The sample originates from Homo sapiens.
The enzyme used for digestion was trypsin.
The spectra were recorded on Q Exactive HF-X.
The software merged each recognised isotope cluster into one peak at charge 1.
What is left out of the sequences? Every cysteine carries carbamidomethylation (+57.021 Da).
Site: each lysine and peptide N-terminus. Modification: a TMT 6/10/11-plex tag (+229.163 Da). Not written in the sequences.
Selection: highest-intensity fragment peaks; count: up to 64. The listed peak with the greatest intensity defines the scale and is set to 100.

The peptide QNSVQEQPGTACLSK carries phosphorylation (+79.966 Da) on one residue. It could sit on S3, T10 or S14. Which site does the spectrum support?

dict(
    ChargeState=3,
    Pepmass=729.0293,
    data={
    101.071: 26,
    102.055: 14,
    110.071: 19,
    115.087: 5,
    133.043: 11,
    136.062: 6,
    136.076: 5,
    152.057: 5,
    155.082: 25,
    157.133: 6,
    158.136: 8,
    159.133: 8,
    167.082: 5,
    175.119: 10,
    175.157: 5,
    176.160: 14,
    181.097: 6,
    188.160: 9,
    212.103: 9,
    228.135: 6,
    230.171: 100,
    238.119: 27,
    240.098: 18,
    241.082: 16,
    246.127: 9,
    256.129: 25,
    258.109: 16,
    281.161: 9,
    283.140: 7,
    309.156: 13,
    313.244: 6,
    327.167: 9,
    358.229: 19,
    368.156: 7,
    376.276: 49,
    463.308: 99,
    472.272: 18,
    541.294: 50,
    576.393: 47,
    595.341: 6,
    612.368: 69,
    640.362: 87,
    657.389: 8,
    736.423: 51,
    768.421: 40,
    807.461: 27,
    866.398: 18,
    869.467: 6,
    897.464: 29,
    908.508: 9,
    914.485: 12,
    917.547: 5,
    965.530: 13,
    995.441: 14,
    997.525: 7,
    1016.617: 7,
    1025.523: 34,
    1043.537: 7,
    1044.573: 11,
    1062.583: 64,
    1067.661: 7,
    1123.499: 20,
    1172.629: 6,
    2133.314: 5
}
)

The peptide is QNS(ph)VQEQPGTACLSK; the site is S3. ion(s): b5 at 866.398, y8 at 1062.583 and b7 at 1123.499 | fits: S3 | does not fit: T10. Agreement with y2 at 463.308, y4 at 736.423 and y8 at 1062.583 is found for S3 but not for S14.

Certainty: 99%
Peaks accounted for: intact tag at 230.17 | y2 at 463.31 | b4-H3PO4 at 640.36 | y8 at 1062.58 | y4 at 736.42 | b3-H3PO4 at 541.29 | y1 at 376.28 | y3 at 576.39 | b5-H3PO4 at 768.42 | b7-H3PO4 at 1025.52 | b6-H3PO4 at 897.46 | internal PGT-H2O at 238.12 | y5 at 807.46 | immonium Q at 101.07 | internal PG at 155.08 | internal PGT at 256.13 | b7 at 1123.50 | b1 at 358.23 | internal QE-H2O at 240.10 | b2 at 472.27 | b5 at 866.40 | internal QE at 258.11 | b6 at 995.44 | immonium E at 102.06 | y7 at 965.53 | y8-H2O at 1044.57 | immonium C(cam) at 133.04 | y6 at 908.51 | internal PGTA at 327.17 | internal QPG at 283.14 | y9-H2O at 1172.63 | internal VQ at 228.14